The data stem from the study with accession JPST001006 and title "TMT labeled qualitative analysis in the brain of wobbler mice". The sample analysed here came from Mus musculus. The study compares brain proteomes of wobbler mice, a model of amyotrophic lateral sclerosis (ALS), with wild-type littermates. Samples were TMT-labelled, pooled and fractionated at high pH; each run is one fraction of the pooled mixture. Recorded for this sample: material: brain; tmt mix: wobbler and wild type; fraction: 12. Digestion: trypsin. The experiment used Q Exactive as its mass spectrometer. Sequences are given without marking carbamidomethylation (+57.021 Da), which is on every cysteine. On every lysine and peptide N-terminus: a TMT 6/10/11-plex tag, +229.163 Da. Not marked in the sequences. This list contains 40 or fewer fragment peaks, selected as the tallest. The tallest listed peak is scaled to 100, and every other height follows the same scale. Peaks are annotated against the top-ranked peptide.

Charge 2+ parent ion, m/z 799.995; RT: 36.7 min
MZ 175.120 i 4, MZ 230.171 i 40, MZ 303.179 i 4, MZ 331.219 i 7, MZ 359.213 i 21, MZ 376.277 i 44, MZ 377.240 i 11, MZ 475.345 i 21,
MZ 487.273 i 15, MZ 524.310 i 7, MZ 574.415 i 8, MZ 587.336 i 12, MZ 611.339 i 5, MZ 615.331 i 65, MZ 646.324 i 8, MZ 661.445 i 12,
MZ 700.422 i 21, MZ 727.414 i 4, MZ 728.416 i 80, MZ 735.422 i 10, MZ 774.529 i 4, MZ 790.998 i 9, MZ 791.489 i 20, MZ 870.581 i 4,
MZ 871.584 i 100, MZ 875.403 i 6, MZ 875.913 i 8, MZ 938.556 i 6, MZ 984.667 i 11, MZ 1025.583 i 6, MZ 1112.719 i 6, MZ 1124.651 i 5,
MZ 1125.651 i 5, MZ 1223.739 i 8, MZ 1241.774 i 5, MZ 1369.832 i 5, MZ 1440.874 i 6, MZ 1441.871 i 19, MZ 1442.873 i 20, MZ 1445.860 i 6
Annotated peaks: {"376.28": "y(1)", "475.35": "y(2)", "574.42": "y(3)", "661.45": "y(4)", "774.53": "y(5)", "871.58": "y(6)", "984.67": "y(7)", "1112.72": "y(8)", "359.21": "b(1)", "487.27": "b(2)", "615.33": "b(3)", "728.42": "b(4)", "938.56": "b(6)", "1025.58": "b(7)", "1124.65": "b(8)", "331.22": "a(1)", "587.34": "a(3)", "700.42": "a(4)", "791.00": "prec-H2O^2", "791.49": "prec-NH3^2", "230.17": "tag ion", "1125.65": "b(8) iso1"}
Peptide matches:
1. EQQIPLSVVK	99%
Modified residues: only the fixed ones | Bonds covered: 9 of 9 | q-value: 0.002 | Protein match: Voltage-dependent calcium channel subunit alpha-2/delta-3 (Cacna2d3, Q9Z1L5) | Position in protein: 34-43 | Taxon: Mus musculus | Neutral mass: 1597.975 Da | Cleavage: one end was not made by the enzyme | Residues the ladder does not order: none